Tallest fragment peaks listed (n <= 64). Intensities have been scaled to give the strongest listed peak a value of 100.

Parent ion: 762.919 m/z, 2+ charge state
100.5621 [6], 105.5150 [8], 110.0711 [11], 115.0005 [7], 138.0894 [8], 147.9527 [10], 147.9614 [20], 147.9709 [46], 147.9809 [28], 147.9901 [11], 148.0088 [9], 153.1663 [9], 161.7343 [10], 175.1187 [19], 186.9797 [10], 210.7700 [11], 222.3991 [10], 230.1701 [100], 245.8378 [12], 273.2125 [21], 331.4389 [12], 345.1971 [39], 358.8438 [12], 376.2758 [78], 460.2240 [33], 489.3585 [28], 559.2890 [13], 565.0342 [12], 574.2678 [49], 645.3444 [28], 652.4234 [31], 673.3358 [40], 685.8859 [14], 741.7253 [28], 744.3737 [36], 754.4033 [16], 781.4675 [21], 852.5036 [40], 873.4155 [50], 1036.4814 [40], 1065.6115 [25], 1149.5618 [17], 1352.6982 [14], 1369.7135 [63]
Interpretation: [TMT6plex]-DDNVAEYLK[TMT6plex]
Confidence: secure, 99%
Modifications: a TMT 6/10/11-plex tag on the N-terminus and a TMT 6/10/11-plex tag on K9 | Calculated mass: 1523.8237 Da | Share of listed intensity explained: 61% | Backbone bonds with an ion: 8 of 8 | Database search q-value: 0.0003 | Neutral mass: 1523.823 Da
Annotation:
100.5621 [6] ?, 105.5150 [8] ?, 110.0711 [11] ?, 115.0005 [7] ?, 138.0894 [8] ?, 147.9527 [10] ?, 147.9614 [20] ?, 147.9709 [46] ?, 147.9809 [28] ?, 147.9901 [11] ?, 148.0088 [9] ?, 153.1663 [9] ?, 161.7343 [10] ?, 175.1187 [19] ?, 186.9797 [10] ?, 210.7700 [11] ?, 222.3991 [10] ?, 230.1701 [100] tag ion, 245.8378 [12] ?, 273.2125 [21] ?, 331.4389 [12] ?, 345.1971 [39] b1, 358.8438 [12] ?, 376.2758 [78] y1, 460.2240 [33] b2, 489.3585 [28] y2, 559.2890 [13] ?, 565.0342 [12] ?, 574.2678 [49] b3, 645.3444 [28] a4, 652.4234 [31] y3, 673.3358 [40] b4, 685.8859 [14] ?, 741.7253 [28] ?, 744.3737 [36] b5, 754.4033 [16] precursor-17^2, 781.4675 [21] y4, 852.5036 [40] y5, 873.4155 [50] b6, 1036.4814 [40] b7, 1065.6115 [25] y7, 1149.5618 [17] b8, 1352.6982 [14] ?, 1369.7135 [63] ?

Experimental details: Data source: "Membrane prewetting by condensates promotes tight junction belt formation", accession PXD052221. The sample originates from Canis lupus familiaris. Recorded for this sample: strain: MDCK-II. The protease here was trypsin. Spectra from Orbitrap Fusion Lumos.